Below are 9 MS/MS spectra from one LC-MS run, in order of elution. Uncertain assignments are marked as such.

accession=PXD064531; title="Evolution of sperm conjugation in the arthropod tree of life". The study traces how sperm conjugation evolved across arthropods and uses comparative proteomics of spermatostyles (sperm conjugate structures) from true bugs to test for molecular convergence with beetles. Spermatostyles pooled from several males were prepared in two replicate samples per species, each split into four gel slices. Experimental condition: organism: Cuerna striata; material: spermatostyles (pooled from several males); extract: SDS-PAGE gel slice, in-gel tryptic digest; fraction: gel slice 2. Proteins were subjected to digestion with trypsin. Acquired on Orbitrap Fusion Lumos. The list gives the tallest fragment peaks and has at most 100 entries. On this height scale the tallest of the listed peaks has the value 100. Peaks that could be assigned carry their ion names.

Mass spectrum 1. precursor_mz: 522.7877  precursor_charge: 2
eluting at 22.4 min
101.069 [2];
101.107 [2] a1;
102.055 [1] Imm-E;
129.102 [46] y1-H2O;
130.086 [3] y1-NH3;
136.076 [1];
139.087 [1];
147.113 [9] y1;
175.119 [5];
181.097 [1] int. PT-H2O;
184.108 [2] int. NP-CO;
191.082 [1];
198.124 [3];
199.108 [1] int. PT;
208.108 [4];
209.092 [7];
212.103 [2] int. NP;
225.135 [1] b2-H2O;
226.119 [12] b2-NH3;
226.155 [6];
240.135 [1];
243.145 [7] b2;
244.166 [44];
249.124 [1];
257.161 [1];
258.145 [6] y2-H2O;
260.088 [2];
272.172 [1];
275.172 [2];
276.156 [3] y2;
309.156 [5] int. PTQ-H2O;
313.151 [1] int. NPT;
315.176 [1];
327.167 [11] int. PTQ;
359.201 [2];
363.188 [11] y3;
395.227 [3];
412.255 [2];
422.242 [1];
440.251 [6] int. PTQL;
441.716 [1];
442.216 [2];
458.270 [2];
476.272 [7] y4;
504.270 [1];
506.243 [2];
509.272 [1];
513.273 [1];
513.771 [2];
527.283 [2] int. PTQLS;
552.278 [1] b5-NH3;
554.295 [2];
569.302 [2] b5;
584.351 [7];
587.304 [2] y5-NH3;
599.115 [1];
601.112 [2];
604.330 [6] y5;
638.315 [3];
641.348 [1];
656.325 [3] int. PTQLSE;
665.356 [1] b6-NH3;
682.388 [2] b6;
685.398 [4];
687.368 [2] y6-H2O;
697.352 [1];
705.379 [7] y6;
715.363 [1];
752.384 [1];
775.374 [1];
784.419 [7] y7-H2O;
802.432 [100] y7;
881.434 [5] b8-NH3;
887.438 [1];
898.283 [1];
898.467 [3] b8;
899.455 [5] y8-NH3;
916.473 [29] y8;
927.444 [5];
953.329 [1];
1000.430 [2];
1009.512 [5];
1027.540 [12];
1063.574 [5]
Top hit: KNPTQLSEK (0.75)

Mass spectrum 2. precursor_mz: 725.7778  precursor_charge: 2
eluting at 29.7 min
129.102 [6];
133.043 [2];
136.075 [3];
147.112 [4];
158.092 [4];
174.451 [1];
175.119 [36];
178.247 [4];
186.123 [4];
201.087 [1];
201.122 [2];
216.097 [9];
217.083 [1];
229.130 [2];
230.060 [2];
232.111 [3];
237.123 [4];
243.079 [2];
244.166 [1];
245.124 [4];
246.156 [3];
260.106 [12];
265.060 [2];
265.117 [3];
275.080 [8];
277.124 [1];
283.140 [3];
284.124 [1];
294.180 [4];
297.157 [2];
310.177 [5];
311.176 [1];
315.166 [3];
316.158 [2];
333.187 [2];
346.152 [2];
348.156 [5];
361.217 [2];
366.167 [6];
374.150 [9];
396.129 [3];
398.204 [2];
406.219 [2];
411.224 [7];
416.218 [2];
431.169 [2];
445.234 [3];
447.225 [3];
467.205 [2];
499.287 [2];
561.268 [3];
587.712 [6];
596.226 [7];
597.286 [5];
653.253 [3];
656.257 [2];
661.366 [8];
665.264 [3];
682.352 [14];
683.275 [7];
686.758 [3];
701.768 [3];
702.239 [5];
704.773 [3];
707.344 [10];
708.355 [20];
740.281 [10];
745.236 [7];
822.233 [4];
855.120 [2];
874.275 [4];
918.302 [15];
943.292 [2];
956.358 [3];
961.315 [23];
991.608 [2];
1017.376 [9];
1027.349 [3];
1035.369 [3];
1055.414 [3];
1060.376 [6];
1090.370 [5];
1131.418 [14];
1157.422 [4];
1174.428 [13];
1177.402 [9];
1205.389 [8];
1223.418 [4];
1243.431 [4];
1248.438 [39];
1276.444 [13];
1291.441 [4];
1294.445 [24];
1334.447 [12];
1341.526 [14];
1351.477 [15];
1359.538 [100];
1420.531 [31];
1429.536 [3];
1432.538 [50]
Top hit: not identified

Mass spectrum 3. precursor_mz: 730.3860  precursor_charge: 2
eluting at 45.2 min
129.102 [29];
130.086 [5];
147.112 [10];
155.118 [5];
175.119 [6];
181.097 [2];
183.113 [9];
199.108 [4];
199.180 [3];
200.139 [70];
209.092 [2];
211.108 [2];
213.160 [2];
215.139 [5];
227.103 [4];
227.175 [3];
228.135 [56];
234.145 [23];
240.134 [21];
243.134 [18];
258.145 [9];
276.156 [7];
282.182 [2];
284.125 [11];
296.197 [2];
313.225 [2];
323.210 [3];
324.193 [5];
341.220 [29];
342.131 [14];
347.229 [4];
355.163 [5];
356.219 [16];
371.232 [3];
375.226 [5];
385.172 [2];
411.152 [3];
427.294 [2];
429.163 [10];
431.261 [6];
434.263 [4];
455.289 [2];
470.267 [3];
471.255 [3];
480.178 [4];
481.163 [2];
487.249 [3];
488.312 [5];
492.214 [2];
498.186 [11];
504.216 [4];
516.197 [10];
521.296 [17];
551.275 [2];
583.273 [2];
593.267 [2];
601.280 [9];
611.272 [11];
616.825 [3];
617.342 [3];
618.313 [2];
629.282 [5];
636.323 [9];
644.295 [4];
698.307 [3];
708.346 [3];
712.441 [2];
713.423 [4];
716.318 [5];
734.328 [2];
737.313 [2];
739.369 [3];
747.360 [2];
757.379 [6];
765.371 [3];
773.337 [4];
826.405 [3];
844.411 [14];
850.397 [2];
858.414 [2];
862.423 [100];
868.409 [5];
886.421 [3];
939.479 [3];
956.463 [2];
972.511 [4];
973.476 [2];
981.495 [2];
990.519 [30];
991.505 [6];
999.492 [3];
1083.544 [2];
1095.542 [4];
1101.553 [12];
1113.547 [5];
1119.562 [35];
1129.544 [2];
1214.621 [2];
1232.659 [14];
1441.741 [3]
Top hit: no reliable match

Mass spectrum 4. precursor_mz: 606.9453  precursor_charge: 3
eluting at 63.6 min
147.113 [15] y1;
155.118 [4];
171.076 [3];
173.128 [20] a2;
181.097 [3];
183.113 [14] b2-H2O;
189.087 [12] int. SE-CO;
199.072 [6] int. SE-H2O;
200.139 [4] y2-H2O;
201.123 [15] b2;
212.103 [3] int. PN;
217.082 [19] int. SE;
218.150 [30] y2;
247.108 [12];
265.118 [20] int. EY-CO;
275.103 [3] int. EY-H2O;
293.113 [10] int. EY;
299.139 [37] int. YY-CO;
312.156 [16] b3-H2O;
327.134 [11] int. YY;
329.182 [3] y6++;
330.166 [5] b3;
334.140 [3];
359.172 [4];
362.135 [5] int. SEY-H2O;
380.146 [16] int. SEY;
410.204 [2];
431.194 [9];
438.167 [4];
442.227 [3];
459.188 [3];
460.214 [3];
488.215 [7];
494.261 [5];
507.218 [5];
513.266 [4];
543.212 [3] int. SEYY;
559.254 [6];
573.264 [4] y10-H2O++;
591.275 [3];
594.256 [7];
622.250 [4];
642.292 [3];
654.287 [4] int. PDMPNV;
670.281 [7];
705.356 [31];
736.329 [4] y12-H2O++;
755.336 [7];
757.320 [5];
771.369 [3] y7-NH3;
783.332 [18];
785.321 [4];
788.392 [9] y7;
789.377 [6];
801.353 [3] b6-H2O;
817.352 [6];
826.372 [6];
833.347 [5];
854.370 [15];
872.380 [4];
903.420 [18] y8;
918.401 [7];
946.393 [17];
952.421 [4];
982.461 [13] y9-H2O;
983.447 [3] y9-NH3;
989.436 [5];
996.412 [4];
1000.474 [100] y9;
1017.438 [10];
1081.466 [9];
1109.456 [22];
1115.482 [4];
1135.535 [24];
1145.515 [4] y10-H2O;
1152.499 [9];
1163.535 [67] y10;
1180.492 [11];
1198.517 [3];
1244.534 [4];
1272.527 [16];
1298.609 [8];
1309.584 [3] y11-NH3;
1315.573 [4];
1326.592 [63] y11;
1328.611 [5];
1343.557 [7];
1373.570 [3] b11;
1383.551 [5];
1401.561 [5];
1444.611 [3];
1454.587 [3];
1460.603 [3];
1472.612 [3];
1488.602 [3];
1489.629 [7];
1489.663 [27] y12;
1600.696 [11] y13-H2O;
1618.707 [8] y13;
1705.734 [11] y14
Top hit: LSEYYYPDMPNVEAK (0.75)

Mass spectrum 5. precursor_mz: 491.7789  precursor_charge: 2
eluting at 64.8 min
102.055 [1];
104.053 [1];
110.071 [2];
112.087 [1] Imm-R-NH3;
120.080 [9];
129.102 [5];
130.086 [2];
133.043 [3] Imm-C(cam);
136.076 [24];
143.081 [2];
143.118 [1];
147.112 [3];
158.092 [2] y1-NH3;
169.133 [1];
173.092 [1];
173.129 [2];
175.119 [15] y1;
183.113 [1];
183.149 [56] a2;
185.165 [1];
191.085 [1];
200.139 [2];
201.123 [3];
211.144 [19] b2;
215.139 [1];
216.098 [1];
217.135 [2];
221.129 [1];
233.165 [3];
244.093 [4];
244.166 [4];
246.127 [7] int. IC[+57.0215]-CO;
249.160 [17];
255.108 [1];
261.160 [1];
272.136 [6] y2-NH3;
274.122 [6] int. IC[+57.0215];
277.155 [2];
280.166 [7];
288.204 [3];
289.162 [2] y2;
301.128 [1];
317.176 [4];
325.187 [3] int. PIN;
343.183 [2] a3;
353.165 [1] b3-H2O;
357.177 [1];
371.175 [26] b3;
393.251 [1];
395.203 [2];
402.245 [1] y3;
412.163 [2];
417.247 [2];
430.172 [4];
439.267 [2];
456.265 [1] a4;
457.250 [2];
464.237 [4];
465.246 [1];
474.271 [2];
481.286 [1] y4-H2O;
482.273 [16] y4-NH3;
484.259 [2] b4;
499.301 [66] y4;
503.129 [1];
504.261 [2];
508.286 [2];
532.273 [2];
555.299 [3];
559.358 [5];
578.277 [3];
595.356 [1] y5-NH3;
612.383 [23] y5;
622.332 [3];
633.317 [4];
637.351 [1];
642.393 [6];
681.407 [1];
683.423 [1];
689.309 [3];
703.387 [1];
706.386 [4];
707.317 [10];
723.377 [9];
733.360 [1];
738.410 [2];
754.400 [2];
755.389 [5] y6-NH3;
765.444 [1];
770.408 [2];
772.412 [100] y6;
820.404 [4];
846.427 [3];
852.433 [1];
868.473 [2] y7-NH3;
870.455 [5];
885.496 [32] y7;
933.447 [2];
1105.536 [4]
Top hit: PIC[+57.0215]IPINR (0.99)
Mods: carbamidomethylation on C3; Precursor mass error: +0.3 ppm; Residues whose order the peaks leave open: none

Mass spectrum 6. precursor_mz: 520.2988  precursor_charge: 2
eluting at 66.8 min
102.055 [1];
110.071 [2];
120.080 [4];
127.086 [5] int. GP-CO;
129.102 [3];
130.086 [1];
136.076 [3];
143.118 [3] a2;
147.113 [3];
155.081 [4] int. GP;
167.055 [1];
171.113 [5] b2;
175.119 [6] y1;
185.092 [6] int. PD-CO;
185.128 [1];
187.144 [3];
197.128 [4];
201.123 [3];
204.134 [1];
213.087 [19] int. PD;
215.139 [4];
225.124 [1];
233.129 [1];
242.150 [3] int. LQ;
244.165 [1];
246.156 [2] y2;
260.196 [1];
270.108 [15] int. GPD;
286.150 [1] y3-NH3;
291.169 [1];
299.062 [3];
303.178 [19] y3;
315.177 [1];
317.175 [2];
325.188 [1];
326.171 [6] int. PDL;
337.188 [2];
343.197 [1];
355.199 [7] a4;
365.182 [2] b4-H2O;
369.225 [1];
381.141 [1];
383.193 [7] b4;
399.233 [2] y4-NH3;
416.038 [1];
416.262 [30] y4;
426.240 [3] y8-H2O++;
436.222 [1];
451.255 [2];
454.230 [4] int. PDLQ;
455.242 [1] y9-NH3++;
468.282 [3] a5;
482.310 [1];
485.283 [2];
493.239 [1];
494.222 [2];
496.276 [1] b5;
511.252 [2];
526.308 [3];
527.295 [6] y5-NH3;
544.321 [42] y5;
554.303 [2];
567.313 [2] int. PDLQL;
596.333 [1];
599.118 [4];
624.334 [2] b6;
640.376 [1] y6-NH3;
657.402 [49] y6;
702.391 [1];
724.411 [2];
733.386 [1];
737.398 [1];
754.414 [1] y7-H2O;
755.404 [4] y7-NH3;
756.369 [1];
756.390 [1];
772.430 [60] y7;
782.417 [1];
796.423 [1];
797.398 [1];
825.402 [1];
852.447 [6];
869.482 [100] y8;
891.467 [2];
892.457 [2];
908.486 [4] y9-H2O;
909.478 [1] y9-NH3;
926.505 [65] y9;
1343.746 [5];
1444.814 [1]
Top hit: LGPDLQLGAR (0.99)
Mods: none; Precursor mass error: +0.8 ppm; Residues whose order the peaks leave open: none

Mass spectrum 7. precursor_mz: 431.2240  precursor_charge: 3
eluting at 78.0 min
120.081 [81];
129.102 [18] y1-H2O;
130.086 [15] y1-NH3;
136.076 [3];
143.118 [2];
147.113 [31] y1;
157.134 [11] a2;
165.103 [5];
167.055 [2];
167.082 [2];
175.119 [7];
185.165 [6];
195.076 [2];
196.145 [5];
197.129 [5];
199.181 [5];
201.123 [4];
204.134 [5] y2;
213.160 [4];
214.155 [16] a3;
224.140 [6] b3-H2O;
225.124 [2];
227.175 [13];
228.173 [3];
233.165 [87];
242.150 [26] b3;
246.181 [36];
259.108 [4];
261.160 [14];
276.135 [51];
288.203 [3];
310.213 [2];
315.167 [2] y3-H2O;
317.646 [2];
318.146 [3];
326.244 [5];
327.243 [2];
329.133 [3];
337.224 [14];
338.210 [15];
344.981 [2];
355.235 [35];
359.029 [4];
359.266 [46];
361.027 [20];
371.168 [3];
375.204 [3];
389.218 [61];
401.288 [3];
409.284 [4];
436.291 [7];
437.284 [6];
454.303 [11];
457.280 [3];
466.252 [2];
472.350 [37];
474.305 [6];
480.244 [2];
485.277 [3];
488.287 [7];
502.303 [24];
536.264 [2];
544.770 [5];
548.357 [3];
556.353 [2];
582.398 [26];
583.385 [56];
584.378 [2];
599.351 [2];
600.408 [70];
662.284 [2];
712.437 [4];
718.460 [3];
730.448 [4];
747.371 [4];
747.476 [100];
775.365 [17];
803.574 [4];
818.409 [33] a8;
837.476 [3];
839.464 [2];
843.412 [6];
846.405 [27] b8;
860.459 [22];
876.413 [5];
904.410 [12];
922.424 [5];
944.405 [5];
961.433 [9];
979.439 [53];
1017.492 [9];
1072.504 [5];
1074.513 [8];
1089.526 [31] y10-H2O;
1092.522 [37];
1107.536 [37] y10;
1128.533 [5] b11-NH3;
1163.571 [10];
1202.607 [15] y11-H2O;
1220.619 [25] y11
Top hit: ALGQVLPELEGK with a calcium ion in place of two protons (+37.947 Da) (unlocalised) (0.90)

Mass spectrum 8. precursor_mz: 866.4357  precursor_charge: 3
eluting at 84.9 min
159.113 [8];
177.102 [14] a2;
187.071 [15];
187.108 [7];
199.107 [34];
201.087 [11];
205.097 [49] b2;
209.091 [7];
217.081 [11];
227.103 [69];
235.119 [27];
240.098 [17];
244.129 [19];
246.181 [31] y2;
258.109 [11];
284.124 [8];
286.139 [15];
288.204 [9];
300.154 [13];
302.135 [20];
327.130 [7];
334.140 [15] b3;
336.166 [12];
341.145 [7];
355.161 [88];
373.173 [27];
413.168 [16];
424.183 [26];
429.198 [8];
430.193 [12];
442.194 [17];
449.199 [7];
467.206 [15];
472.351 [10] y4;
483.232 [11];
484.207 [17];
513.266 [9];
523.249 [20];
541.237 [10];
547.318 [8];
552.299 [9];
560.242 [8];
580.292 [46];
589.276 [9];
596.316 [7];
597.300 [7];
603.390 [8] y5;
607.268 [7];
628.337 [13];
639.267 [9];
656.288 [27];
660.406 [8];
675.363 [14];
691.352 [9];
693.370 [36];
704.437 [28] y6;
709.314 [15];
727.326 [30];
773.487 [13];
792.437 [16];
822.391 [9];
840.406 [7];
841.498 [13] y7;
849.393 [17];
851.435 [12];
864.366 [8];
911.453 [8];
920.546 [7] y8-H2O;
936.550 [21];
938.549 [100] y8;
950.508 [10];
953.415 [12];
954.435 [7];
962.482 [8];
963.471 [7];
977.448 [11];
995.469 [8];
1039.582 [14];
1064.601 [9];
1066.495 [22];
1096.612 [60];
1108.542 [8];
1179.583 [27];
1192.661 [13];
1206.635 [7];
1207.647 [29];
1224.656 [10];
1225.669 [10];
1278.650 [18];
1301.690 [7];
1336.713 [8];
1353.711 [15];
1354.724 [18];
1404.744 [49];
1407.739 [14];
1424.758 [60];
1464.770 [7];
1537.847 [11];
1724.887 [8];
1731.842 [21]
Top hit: FGEPEQSVDAIAEQ[+0.9840]GVPHTMLIVK via the M+1 peak (0.55); or FGEPEQ[+0.9840]SVDAIAEQGVPHTMLIVK via the M+1 peak (0.30)

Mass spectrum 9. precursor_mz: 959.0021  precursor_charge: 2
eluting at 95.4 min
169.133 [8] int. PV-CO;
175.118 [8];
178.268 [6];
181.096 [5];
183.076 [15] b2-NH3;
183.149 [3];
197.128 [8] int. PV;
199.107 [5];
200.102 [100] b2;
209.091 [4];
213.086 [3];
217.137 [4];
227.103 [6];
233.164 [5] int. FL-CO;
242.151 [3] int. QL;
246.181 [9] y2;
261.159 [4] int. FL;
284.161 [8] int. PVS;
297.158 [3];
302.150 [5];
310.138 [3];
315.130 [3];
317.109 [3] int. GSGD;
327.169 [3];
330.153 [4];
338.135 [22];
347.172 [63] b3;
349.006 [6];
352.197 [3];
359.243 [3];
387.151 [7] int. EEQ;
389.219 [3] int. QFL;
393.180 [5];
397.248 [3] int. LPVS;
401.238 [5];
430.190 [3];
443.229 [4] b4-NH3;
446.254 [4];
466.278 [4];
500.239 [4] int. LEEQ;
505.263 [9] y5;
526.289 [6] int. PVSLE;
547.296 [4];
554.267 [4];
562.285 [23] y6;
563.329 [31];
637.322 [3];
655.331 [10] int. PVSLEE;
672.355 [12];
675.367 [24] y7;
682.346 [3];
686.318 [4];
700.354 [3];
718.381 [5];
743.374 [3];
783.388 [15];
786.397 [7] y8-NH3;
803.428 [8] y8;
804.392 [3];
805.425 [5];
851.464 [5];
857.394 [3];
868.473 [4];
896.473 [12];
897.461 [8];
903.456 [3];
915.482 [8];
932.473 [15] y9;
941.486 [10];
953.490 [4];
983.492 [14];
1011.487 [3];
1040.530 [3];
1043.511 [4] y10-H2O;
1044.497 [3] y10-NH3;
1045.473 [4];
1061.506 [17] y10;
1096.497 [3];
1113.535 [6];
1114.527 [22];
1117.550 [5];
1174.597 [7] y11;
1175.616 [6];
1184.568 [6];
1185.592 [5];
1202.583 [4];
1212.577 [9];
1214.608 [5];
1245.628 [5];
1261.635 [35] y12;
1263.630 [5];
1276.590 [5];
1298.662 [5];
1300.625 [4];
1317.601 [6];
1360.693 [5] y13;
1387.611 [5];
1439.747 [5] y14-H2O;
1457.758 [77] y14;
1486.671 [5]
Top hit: AQFLPVSLEEQLGSGDVK (0.99)
Mods: none; Precursor mass error: +0.3 ppm; Residues whose order the peaks leave open: A1-Q2, S14-D16, V17-K18